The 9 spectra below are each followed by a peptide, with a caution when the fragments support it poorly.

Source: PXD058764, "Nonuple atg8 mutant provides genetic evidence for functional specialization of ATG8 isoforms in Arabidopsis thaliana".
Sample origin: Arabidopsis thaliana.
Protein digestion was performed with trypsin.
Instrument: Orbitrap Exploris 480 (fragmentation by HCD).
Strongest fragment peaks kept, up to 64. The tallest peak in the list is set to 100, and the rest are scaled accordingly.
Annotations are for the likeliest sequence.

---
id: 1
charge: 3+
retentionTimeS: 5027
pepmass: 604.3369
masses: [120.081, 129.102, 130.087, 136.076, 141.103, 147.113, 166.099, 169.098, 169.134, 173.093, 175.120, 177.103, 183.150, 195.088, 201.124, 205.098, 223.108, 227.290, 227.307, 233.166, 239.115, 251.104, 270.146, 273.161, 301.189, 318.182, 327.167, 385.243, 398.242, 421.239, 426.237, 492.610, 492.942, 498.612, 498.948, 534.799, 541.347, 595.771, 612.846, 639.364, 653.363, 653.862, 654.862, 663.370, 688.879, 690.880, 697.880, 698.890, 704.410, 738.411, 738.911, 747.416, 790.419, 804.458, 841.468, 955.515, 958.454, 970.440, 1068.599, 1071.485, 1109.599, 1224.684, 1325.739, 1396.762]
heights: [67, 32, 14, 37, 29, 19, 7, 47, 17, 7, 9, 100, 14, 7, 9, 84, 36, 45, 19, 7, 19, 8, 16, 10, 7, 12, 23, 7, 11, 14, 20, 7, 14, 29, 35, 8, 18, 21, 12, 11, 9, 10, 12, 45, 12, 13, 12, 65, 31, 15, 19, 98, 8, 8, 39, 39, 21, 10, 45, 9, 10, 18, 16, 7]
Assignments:
385.24,y4
541.35,y5
704.41,y6
841.47,y7
421.24,y7 2+
955.52,y8
1068.60,y9
534.80,y9 2+
1224.68,y11
612.85,y11 2+
1325.74,y12
663.37,y12 2+
1396.76,y13
698.89,y13 2+
747.42,y14 2+
498.61,y14 3+
205.10,b2
318.18,b3
654.86,y12-NH3 2+
738.41,y14-H2O 2+
738.91,y14-NH3 2+
177.10,a2
141.10,PA-CO internal
169.10,PA internal
173.09,AT internal
270.15,PAT internal
327.17,PATG internal
426.24,PATGV internal
120.08,imm F
136.08,imm Y
498.95,y14 3+ isotope
Top hit: GFLPATGVLNHYRPVAV (very high)
Modifications: none | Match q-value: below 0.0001

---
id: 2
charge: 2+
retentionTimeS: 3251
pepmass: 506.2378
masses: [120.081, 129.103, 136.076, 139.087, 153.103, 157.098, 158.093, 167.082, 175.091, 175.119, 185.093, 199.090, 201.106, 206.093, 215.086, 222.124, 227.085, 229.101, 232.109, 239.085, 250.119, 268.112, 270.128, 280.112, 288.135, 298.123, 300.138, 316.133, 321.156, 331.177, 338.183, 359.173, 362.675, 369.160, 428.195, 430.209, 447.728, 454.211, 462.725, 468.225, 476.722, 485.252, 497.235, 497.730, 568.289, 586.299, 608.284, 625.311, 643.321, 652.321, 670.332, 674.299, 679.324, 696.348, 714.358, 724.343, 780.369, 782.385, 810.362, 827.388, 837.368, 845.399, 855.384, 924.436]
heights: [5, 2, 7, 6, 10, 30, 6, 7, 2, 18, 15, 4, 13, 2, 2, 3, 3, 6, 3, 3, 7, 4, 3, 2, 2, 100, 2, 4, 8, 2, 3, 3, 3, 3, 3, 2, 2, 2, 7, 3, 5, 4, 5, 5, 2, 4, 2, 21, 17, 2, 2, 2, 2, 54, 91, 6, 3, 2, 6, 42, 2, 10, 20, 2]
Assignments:
175.12,y1
338.18,y2
485.25,y3
568.29,y4
625.31,y5
696.35,y6
827.39,y7
924.44,y8
462.73,y8 2+
185.09,b2
316.13,b3
674.30,b7
837.37,b8
158.09,y1-NH3
321.16,y2-NH3
468.23,y3-NH3
608.28,y5-NH3
679.32,y6-NH3
810.36,y7-NH3
454.21,y8-NH3 2+
167.08,b2-H2O
298.12,b3-H2O
369.16,b4-H2O
157.10,a2
288.14,a3
497.24,precursor-H2O 2+
497.73,precursor-NH3 2+
201.11,PM-CO internal
229.10,PM internal
300.14,PMA internal
359.17,AGT[-18.0106]F internal
120.08,imm F
136.08,imm Y
Top hit: SPMAGT[-18.0106]FYR (moderate)

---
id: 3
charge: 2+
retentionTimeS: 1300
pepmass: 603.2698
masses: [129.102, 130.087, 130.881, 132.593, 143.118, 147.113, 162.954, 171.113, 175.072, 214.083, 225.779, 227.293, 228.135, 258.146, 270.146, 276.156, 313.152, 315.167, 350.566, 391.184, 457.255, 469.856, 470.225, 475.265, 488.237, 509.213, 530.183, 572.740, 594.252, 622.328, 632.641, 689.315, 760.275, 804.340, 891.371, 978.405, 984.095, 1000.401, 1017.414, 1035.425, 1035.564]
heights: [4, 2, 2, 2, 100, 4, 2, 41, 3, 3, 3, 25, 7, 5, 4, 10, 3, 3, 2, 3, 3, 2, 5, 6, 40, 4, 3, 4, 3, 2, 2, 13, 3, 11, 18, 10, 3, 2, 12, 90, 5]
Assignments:
147.11,y1
276.16,y2
391.18,y3
488.24,y4
689.32,y6
804.34,y7
891.37,y8
978.41,y9
1035.43,y10
171.11,b2
228.14,b3
315.17,b4
129.10,y1-H2O
130.09,y1-NH3
258.15,y2-H2O
470.23,y4-H2O
1017.41,y10-H2O
509.21,y10-H2O 2+
143.12,a2
175.07,SS internal
Top hit: AVGSSDSNPDEK (very high)
Modifications: none | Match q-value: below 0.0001

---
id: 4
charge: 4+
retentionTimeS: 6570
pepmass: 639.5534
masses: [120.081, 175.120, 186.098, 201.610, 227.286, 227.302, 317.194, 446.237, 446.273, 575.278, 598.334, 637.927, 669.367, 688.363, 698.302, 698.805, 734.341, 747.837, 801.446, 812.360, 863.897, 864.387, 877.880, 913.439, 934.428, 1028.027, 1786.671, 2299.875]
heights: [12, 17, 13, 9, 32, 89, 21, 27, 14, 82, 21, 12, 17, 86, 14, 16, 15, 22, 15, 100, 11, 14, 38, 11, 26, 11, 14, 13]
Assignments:
175.12,y1
317.19,y3
446.24,y4
575.28,y5
688.36,y6
801.45,y7
598.33,b5
669.37,b6
913.44,b8
698.30,b12 2+
747.84,b13 2+
812.36,b14 2+
877.88,b15 2+
934.43,b16 2+
120.08,b2-NH3 2+
698.81,b12 2+ isotope
Top hit: RVEVNAEDEETTVEMILEEAAR with a sodium ion in place of a proton (+21.982 Da); the site is not settled (high)

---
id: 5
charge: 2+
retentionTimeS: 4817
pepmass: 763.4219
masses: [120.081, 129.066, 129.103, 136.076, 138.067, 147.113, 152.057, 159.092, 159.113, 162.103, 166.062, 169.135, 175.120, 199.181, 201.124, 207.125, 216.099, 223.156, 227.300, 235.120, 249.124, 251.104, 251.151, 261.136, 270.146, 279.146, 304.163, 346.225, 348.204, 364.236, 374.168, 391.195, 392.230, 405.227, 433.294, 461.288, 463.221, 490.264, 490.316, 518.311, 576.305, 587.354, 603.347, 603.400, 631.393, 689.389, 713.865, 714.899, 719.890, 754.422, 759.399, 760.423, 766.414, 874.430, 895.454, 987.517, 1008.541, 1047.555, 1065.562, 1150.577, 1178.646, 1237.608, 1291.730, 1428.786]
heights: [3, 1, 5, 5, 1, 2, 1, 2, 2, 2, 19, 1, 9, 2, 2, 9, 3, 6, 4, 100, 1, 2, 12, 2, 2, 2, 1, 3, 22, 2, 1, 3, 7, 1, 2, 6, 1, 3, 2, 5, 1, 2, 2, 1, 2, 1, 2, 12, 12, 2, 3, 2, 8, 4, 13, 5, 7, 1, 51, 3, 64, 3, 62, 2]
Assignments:
175.12,y1
304.16,y2
391.20,y3
490.26,y4
603.35,y5
766.41,y6
895.45,y7
1008.54,y8
1065.56,y9
1178.65,y10
1291.73,y11
1428.79,y12
714.90,y12 2+
235.12,b2
348.20,b3
461.29,b4
518.31,b5
631.39,b6
374.17,y3-NH3
1047.56,y9-H2O
207.13,a2
433.29,a4
490.32,a5
603.40,a6
754.42,precursor-H2O 2+
223.16,HL-CO internal
251.15,HL internal
364.24,HLI internal
463.22,GIEY internal
136.08,imm Y
Top hit: PHLIGIEYIVSER (very high)
Modifications: none | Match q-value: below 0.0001

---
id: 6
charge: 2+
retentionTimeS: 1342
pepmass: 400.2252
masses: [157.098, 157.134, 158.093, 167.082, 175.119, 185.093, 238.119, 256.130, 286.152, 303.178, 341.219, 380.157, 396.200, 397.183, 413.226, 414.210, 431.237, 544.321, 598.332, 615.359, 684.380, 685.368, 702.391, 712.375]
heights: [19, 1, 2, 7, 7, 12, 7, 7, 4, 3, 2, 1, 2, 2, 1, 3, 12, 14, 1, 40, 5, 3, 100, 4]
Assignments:
175.12,y1
303.18,y2
431.24,y3
544.32,y4
615.36,y5
702.39,y6
185.09,b2
256.13,b3
158.09,y1-NH3
286.15,y2-NH3
413.23,y3-H2O
414.21,y3-NH3
598.33,y5-NH3
684.38,y6-H2O
685.37,y6-NH3
167.08,b2-H2O
238.12,b3-H2O
157.10,a2
Top hit: PSAIQQR (very high)
Modifications: none | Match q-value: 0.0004

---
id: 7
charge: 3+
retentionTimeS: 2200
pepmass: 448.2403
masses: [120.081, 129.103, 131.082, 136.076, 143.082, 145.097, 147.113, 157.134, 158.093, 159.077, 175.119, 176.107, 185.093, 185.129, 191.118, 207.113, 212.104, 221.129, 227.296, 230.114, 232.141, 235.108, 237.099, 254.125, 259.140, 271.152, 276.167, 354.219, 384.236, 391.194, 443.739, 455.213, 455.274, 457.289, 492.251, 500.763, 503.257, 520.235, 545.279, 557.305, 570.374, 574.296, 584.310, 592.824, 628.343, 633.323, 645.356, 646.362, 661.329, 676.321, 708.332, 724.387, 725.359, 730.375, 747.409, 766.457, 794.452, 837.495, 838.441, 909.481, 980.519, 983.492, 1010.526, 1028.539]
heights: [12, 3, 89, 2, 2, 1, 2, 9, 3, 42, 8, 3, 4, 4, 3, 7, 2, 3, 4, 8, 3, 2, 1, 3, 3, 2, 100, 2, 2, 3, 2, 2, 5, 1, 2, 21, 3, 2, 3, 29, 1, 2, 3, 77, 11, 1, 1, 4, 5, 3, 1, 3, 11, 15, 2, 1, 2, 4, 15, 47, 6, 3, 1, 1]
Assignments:
175.12,y1
276.17,y2
391.19,y3
520.24,y4
633.32,y5
730.38,y6
443.74,y7 2+
500.76,y8 2+
557.31,y9 2+
592.82,y10 2+
628.34,y11 2+
159.08,b2
230.11,b3
158.09,y1-NH3
259.14,y2-NH3
983.49,y8-NH3
492.25,y8-NH3 2+
584.31,y10-NH3 2+
212.10,b3-H2O
131.08,a2
143.08,AA internal
157.13,AL-CO internal
185.13,AL internal
271.15,NR internal
384.24,LNR internal
455.21,PLED internal
455.27,ALNR internal
Top hit: SAALNRPLEDTR (very high)
Modifications: none | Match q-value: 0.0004

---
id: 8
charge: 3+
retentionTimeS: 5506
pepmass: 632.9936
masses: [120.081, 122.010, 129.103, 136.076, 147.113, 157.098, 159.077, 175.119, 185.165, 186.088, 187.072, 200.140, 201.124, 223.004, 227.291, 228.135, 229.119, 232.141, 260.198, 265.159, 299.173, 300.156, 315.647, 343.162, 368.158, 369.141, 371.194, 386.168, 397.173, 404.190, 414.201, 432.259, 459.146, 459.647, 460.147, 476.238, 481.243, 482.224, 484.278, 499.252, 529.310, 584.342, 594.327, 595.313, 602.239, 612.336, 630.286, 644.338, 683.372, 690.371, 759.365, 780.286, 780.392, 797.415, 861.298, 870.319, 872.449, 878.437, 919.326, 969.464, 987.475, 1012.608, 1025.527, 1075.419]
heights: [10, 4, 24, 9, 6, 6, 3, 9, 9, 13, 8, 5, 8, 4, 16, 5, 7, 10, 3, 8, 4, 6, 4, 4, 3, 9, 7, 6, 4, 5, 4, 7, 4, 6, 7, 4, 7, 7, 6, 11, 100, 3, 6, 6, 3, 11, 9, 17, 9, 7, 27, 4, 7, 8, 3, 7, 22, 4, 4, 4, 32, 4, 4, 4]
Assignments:
175.12,y1
432.26,y4
529.31,y5
265.16,y5 2+
644.34,y6
759.37,y7
872.45,y8
987.48,y9
386.17,b4
499.25,b5
612.34,b6
683.37,b7
797.42,b8
1025.53,b10
969.46,y9-H2O
368.16,b4-H2O
369.14,b4-NH3
481.24,b5-H2O
482.22,b5-NH3
594.33,b6-H2O
595.31,b6-NH3
780.39,b8-NH3
584.34,a6
159.08,SA internal
186.09,AN internal
187.07,GE internal
200.14,NL-CO internal
201.12,LD-CO internal
228.14,NL internal
229.12,LD internal
299.17,IAN internal
300.16,GEL internal
343.16,NLD internal
371.19,AGEL internal
414.20,ANLD internal
Top hit: QAGELIANLDLDDPSAVR (very high)
Modifications: none | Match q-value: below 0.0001

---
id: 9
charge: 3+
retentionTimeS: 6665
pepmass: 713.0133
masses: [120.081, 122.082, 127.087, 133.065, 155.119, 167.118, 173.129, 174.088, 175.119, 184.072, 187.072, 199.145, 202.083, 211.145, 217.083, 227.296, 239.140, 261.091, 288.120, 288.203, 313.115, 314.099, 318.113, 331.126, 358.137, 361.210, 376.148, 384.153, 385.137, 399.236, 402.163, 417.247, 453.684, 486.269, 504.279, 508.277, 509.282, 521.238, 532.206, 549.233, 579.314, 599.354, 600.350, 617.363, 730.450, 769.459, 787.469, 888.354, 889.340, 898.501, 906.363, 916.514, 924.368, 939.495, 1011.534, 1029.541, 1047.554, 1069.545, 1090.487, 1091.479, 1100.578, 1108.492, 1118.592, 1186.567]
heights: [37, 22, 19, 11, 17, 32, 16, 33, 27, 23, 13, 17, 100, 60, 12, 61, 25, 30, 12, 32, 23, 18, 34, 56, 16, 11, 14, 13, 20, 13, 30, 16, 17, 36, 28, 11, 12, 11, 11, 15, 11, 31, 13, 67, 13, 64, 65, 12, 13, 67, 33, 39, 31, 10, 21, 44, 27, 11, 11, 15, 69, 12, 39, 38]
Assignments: none
Top hit: unidentified